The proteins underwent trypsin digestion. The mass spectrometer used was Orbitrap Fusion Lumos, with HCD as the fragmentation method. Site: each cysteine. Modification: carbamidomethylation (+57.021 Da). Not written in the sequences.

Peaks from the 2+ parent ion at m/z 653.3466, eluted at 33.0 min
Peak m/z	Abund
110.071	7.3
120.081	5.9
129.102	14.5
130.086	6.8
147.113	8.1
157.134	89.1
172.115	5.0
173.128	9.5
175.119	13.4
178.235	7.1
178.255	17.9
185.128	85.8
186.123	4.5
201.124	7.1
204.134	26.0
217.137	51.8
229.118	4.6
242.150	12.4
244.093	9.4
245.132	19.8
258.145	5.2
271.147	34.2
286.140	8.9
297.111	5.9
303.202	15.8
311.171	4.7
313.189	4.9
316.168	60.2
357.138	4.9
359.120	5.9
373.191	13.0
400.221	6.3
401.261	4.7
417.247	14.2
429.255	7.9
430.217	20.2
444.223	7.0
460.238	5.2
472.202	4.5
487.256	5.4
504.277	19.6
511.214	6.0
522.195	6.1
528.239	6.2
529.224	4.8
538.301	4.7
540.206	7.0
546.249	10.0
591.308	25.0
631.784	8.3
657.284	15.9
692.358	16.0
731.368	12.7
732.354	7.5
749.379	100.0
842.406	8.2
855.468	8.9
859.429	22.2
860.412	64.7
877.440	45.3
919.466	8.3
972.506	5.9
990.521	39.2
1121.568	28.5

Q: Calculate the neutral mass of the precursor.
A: In daltons, 1304.679, from (m/z − 1.00728) × 2.

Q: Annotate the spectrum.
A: y1 = 147.11, y2 = 204.13, y3 = 303.20, y4 = 417.25, y5 = 504.28, y6 = 591.31, y7 = 692.36, y8 = 749.38, y9 = 877.44, y10 = 990.52, y11 = 1121.57, b2 = 185.13, b3 = 316.17, b4 = 429.26, y1-18 = 129.10, y1-17 = 130.09, y2-18 = 186.12, y4-17 = 400.22, y5-17 = 487.26, y8-18 = 731.37, y8-17 = 732.35, y9-18 = 859.43, y9-17 = 860.41, y9-18^2 = 430.22, y10-18 = 972.51, a2 = 157.13, a4 = 401.26, internal IM-28 = 217.14, internal LQ = 242.15, internal IM = 245.13, internal MLQ = 373.19

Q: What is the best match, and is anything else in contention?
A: AIMLQGTSSNVGK (secure)

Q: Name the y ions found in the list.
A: y1, y2, y3, y4, y5, y6, y7, y8, y9, y10 and y11.

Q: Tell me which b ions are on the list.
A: b2, b3 and b4.

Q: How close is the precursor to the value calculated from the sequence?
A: The computed m/z is 653.3452; the error is therefore +2.2 ppm.